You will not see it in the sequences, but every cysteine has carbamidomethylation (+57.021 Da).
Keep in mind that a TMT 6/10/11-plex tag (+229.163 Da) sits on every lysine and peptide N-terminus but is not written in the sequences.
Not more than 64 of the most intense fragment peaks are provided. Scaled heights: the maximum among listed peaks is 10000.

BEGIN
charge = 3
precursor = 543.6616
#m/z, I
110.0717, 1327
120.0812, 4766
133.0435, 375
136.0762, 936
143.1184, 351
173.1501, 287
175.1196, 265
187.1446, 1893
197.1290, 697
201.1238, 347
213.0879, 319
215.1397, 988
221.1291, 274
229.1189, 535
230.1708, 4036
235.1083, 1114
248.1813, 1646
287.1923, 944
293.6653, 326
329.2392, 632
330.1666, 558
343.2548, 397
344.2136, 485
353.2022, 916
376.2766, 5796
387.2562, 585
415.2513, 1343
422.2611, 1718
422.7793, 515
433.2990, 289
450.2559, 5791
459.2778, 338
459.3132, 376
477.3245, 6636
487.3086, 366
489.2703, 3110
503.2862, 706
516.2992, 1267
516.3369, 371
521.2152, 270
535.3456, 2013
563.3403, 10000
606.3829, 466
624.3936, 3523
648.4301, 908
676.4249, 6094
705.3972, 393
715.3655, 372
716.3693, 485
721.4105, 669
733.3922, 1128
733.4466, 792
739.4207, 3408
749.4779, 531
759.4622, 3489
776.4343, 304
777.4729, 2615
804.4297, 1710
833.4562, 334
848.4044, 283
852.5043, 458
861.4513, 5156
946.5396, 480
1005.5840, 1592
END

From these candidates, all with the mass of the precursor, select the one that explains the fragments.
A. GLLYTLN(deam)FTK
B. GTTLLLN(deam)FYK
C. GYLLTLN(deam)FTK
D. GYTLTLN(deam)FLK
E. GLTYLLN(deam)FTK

C (GYLLTLN(deam)FTK).

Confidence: very strong
Fragment annotation:
imm(F)	120.0812
imm(Y)	136.0762
int LT-CO	187.1446
int LT-H2O	197.1290
int LN(deam)-CO	201.1238
int LT	215.1397
int LN(deam)	229.1189
whole tag	230.1708
b1	287.1923
int TLN(deam)	330.1666
y1	376.2766
a2	422.2611
b2	450.2559
y2-H2O	459.3132
y2	477.3245
a3	535.3456
b3	563.3403
y3-H2O	606.3829
y3	624.3936
a4	648.4301
b4	676.4249
y4-H2O	721.4105
y4	739.4207
a5	749.4779
b5-H2O	759.4622
b5	777.4729
y5	852.5043
b7	1005.5840